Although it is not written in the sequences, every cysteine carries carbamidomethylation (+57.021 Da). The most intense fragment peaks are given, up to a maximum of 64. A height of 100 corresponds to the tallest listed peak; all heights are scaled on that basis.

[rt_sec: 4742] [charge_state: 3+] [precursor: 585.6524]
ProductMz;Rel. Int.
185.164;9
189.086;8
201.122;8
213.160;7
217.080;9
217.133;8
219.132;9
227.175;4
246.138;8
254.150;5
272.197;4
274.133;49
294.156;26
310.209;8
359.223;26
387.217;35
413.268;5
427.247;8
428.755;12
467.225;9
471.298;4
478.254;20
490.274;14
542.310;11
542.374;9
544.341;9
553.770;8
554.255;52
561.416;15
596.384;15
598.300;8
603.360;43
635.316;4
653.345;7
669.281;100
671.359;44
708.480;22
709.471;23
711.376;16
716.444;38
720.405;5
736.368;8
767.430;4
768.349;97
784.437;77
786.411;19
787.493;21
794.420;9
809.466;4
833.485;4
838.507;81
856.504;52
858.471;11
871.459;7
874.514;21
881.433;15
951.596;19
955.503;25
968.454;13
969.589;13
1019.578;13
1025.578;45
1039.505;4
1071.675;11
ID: [Carbamyl]-LHPVILASIVDSYER, probability 0.99
Precursor error: -0.5 ppm
Intensity explained: 41%
Protein match: Eukaryotic translation initiation factor 3 subunit F (EIF3F, O00303)
Residues: 94-108
Protein's organism: Homo sapiens
Order not fixed by the main ion series: L1-H2, P3-V4, A7-S8, Y13-R15
Labelled peaks: 467.225 y3, 554.255 y4, 669.281 y5, 768.349 y6, 881.433 y7, 1039.505 y9, 294.156 b2, 490.274 b4, 603.360 b5, 716.444 b6, 874.514 b8, 856.504 b8-H2O, 428.755 b8-H2O++, 969.589 b9-H2O, 185.164 internal VI-CO, 201.122 internal SI, 213.160 internal VI, 227.175 internal IL, 310.209 internal PVI

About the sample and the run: Organism: Homo sapiens. Experimental condition: strain: BT-474; material: cultured breast cancer cells; extract: full proteome, hydrophilic strong anion exchange fractionation; fraction: 16. For digestion, trypsin was used. The fragments were produced by HCD.